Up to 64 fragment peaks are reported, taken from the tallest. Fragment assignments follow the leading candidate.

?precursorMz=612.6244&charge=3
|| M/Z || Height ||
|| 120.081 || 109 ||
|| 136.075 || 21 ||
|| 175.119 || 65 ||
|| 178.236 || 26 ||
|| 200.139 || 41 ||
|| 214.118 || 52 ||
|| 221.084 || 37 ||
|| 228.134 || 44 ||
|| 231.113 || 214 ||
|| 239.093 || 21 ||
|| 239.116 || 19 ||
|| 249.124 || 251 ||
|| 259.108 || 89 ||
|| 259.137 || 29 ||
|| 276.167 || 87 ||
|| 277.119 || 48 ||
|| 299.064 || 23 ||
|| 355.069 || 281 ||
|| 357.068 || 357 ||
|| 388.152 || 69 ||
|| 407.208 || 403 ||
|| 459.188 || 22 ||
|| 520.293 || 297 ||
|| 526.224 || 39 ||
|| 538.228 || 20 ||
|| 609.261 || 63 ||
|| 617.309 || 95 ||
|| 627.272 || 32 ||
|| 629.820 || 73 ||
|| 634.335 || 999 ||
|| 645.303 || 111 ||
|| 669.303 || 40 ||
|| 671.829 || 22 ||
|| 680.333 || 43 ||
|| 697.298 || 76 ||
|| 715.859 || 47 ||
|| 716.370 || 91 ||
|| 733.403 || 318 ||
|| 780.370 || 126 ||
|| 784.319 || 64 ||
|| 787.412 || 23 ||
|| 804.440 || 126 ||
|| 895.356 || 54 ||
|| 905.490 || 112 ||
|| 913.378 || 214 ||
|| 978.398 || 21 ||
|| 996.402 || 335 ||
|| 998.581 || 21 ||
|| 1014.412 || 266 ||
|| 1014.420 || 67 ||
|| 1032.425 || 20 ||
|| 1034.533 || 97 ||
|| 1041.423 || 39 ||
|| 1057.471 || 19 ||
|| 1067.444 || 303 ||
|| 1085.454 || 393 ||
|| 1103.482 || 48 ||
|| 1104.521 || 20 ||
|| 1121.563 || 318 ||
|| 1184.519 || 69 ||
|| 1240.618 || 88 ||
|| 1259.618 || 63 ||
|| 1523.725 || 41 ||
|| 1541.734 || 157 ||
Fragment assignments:
y1 +R: 175.12
y2 +T: 276.17
y3 +M: 407.21
y4 +L: 520.29
y5 +N: 634.34
y6 +V: 733.40
y7 +A: 804.44
y8 +T: 905.49
y9 +E: 1034.53
y10 +S: 1121.56
y11²⁺ +H: 629.82
y12²⁺ +T: 680.33
y13²⁺ +A: 715.86
y14²⁺ +E: 780.37
b2 +EF: 277.12
b9: 1032.43
y2-NH3: 259.14
y5-NH3: 617.31
y6-NH3: 716.37
y7-NH3: 787.41
y11-H2O: 1240.62
y12-NH3²⁺: 671.83
y14-H2O: 1541.73
b2-H2O: 259.11
b3-H2O: 388.15
b4-H2O: 459.19
b6-H2O: 697.30
b7-H2O: 784.32
b8-H2O: 913.38
b9-H2O: 1014.42
b10-H2O: 1085.45
b11-H2O: 1184.52
a2: 249.12
int(NL-CO): 200.14
int(VN): 214.12
int(NL): 228.13
int(TH): 239.12
imm. F: 120.08
Suggested sequence: EFEATHSETAVNLMTR
Match confidence: 0.99
Not ruled out: nothing close
PTMs: none | Calculated monoisotopic mass: 1834.8520 Da | Mass error: -0.3 ppm | Cleavages seen: 14 of 15 | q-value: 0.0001 | Protein: Uncharacterized protein LOC113494159 isoform X1 (LOC113494159, A0A7E5VIY4) | Residues: 32-47 | Taxon: Trichoplusia ni | Order not fixed by the main ion series: E1-F2

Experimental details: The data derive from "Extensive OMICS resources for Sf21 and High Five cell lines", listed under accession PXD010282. The study covers Spodoptera frugiperda and Trichoplusia ni. Sample details: strain: High Five; material: cells; extract: tryptic peptides, high pH reversed-phase prefractionated; method: MaxQuant Andromeda peak list, HCD FTMS. The peptides result from digestion with trypsin. Where isotope peaks gave a fragment's charge, it was converted to its singly charged m/z.